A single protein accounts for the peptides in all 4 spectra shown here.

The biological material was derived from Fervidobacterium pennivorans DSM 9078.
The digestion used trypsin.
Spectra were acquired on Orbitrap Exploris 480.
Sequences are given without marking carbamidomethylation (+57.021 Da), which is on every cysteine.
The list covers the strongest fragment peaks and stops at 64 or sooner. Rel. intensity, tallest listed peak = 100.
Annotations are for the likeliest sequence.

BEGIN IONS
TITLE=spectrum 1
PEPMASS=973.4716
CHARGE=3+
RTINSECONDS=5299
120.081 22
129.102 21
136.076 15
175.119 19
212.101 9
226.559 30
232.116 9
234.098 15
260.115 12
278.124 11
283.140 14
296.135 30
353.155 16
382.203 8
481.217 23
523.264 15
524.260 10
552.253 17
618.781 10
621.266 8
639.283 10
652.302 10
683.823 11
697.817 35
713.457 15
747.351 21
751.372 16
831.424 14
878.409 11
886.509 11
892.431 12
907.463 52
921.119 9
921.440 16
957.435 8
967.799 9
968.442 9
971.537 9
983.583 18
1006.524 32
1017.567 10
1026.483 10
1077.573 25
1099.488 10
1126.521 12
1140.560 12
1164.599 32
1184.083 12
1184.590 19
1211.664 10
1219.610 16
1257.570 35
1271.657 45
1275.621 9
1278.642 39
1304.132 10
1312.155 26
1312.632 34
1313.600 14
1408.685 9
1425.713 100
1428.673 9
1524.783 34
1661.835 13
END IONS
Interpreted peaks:
imm F	120.081
imm Y	136.076
y1	175.119
b3-H2O	278.124
b3	296.135
b4	353.155
b5	481.217
y4	523.264
a6	524.260
b6	552.253
b7-H2O	621.266
b7	639.283
y5	652.302
b14++	697.817
b15++	747.351
y6	751.372
y15++	831.424
b10	892.431
y8	907.463
prec-NH3+++	967.799
y9	1006.524
b21-NH3++	1026.483
y10	1077.573
b12	1126.521
y21++	1140.560
y11	1164.599
y22++	1184.083
y22++ isotope	1184.590
y23++	1219.610
b13	1257.570
y12	1278.642
y25++	1312.155
y13-NH3	1408.685
y13	1425.713
y14	1524.783
y15	1661.835
Leading candidate: GTHGQASGPVSFMHVFNSAVGVVEQGYR
Probability: 99%

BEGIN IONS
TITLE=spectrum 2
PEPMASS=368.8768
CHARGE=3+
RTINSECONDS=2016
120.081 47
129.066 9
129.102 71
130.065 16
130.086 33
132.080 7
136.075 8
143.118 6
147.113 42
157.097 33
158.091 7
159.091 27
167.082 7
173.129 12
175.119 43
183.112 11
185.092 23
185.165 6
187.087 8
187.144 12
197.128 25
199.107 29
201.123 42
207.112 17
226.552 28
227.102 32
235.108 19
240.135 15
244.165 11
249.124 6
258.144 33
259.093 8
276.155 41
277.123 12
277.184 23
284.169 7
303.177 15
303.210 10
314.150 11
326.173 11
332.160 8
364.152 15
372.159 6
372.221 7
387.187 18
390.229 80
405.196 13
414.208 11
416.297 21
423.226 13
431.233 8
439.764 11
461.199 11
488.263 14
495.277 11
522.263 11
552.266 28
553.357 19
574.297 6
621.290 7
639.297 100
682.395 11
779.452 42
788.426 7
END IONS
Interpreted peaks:
y1-NH3	158.091
y1	175.119
a2	199.107
b2	227.102
y4++	277.184
y2	303.210
b3	326.173
y6++	390.229
y3	416.297
b4	423.226
y7++	439.764
y8-H2O++	495.277
b5	552.266
y4	553.357
y5	682.395
y6	779.452
Leading candidate: PEVPEHIKR
Probability: 99%

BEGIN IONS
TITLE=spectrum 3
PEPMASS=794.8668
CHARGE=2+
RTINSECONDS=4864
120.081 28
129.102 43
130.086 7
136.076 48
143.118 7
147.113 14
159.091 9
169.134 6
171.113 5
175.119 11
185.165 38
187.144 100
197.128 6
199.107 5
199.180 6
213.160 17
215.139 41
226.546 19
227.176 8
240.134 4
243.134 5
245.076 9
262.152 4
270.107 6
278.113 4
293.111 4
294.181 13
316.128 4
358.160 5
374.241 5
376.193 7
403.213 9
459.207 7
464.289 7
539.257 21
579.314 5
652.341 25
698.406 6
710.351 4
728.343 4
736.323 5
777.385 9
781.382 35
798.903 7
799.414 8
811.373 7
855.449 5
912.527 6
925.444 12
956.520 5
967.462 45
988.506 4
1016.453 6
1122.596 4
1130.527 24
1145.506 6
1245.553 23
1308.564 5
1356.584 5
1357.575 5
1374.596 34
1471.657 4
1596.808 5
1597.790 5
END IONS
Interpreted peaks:
imm Y	136.076
imm W	159.091
y1	175.119
a2	187.144
b2-H2O	197.128
b2	215.139
int. LE	243.134
int. ED	245.076
y2	262.152
int. YN	278.113
int. WE	316.128
int. LED	358.160
y3	376.193
b4	459.207
y4	539.257
y5	652.341
y6	781.382
y7	967.462
y8	1130.527
y9	1245.553
y10-H2O	1356.584
y10-NH3	1357.575
y10	1374.596
Leading candidate: TLEDYWEIYNSR
Probability: 99%

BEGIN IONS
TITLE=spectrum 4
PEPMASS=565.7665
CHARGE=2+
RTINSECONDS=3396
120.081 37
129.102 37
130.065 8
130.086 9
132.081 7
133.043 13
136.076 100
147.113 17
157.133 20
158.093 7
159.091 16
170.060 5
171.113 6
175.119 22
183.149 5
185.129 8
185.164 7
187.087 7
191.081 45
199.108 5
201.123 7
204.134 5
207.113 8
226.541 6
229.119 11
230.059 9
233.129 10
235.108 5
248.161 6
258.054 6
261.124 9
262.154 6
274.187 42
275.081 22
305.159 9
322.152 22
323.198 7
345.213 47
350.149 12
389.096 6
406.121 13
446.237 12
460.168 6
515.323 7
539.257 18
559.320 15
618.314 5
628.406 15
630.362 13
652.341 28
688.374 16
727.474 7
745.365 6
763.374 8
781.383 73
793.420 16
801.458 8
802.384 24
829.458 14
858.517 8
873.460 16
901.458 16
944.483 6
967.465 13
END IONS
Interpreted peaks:
imm Y	136.076
y1-NH3	158.093
imm W	159.091
y1	175.119
y4-H2O++	261.124
y2	262.154
a2	322.152
b2	350.149
y4	539.257
y5	652.341
y6-H2O	763.374
y6	781.383
y7	967.465
Leading candidate: YWEIYNSR
Probability: 99%

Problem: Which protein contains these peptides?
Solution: Vitamin B12-dependent ribonucleotide reductase (Ferpe_0850, H9UBS3).

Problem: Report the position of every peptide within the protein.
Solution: TLEDYWEIYNSR (123-134), YWEIYNSR (127-134), GTHGQASGPVSFMHVFNSAVGVVEQGYR (188-215), PEVPEHIKR (568-576).

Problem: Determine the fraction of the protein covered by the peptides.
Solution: Coverage by residue: 49 of 844 (6%).